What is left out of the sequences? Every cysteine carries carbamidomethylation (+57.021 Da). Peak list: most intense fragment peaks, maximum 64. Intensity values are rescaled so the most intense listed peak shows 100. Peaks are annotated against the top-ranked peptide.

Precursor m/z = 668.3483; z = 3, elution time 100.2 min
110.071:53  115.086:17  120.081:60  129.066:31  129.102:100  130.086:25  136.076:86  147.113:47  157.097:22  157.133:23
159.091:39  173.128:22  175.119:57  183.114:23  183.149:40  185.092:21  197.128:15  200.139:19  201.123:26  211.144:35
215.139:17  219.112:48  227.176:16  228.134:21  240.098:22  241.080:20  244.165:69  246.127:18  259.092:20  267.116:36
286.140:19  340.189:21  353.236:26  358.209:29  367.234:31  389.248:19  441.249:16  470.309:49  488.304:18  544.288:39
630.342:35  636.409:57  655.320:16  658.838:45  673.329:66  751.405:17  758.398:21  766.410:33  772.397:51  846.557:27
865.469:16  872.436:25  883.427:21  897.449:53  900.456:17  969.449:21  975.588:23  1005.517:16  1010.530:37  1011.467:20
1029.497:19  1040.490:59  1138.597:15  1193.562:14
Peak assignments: 175.12 y1 | 470.31 y4 | 630.34 y5 | 758.40 y6 | 872.44 y7 | 1193.56 y10 | 286.14 b3 | 136.08 imm(Y)
Assignment: LGDVVQVVGTYNQCPVVR [probable, 90%]
Mass error: -3.8 ppm
Explained intensity: 15%
Backbone bonds with an ion: 7 of 17
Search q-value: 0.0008
Protein match: GH3 domain-containing protein (Ghdc, Q99J23)
Observed mass: 2002.023 Da
Likely interfering peptide: SPLKPLPLEEQVEWNPK [z=3] - 147.11 y1 | 185.09 b2 | 244.17 y2 | 358.21 y3 | 544.29 y4 | 636.41 b6 | 673.33 y5 | 772.40 y6 | 900.46 y7 | 975.59 b9 | 1029.50 y8

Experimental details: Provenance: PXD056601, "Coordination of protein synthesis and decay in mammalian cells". The sample comes from Mus musculus. Protein cleavage by trypsin. Instrument used: Orbitrap Exploris 480. Fragmentation used: HCD.